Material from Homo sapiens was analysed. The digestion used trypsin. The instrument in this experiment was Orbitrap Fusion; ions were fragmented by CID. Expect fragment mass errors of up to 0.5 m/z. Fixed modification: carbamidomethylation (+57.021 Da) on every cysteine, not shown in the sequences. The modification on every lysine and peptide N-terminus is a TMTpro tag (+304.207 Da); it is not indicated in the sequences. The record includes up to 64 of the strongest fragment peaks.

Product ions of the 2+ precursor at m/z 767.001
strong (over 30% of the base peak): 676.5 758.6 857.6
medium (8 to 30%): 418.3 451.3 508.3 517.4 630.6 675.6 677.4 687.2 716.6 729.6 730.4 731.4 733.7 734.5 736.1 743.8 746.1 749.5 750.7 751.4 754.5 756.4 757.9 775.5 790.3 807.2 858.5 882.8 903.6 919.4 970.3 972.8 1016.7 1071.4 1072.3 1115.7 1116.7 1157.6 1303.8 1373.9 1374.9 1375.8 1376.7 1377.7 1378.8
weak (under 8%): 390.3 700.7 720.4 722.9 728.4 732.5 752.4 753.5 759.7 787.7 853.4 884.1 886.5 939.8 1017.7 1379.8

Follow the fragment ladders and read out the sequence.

A neutral mass of 1531.987 Da follows from the precursor at m/z 767.001 with charge 2+.

y ladder (C-terminus first), start = water + proton (19.018):
y1 451.3: +432.3 = K(+304.21)
y2 508.3: +57.0 = G
y4 676.5: +168.2 = a gap that fits A + P (order open)
y5 775.5: +99.0 = V
y6 903.6: +128.1 = Q
y7 1016.7: +113.1 = L/I
y8 1115.7: +99.0 = V
MH+ - last y ion: 417.3 = L/I with the terminal +304.21

b ladder, read from the N-terminal end, beginning with a proton (1.007):
b1 418.3: +417.3 = L/I with the terminal +304.21
b2 517.4: +99.1 = V
b3 630.6: +113.2 = L/I
b5 857.6: +227.0 = a gap that fits A + R, or L/I + N, or Q + V (order open)

What the steps support is LVLQV(168.2 Da)GK; they leave the rest open. Leu and Ile weigh the same, so both are written L.

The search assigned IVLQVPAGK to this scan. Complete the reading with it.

The gap of 168.2 is PA, calculated 168.090.
Total: 1531.995 Da calculated, 1531.987 Da from the precursor.

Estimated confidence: very strong
What each peak is:
  390.3 a1
  418.3 b1
  451.3 y1
  508.3 y2
  517.4 b2
  630.6 b3
  676.5 y4
  677.4 y4 M+1
  775.5 y5
  857.6 b5
  858.5 b5 M+1
  886.5 y6-17
  903.6 y6
  1016.7 y7
  1017.7 y7 M+1
  1115.7 y8
  1116.7 y8 M+1